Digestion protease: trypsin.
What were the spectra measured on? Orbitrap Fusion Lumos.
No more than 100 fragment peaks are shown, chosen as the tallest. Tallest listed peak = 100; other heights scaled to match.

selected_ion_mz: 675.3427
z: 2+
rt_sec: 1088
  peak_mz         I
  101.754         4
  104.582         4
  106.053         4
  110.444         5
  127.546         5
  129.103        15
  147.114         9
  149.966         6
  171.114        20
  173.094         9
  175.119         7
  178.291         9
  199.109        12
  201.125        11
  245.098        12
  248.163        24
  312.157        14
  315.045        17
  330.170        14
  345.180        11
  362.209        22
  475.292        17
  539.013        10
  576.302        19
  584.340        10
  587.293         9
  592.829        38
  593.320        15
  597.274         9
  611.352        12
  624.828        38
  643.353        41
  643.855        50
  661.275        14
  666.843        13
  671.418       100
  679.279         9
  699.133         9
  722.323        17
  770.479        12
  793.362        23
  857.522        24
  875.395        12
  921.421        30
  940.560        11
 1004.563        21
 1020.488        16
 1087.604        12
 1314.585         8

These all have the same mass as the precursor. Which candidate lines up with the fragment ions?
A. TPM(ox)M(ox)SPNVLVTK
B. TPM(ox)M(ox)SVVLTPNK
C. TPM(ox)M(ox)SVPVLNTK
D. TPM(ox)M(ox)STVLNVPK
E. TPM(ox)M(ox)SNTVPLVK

TPM(ox)M(ox)SVPVLNTK, option C. b and y ions matched to peaks: 8 for A, 9 for B, 13 for C, 7 for D and 7 for E.

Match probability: 0.99
Peak labels: y1-H2O at 129.10, y1 at 147.11, a2 at 171.11, b2 at 199.11, int. PM(ox) at 245.10, y2 at 248.16, y3-NH3 at 345.18, y3 at 362.21, y4 at 475.29, y10^2 at 576.30, y11-CH4SO^2 at 592.83, y11^2 at 624.83, p-CH4SO^2 at 643.35, p-CH4SO^2 isotope at 643.86, b6-H2O at 661.28, p-NH3^2 at 666.84, y6 at 671.42, b6 at 679.28, y7 at 770.48, y8 at 857.52, b8 at 875.40, y9-CH4SO at 940.56, y9 at 1004.56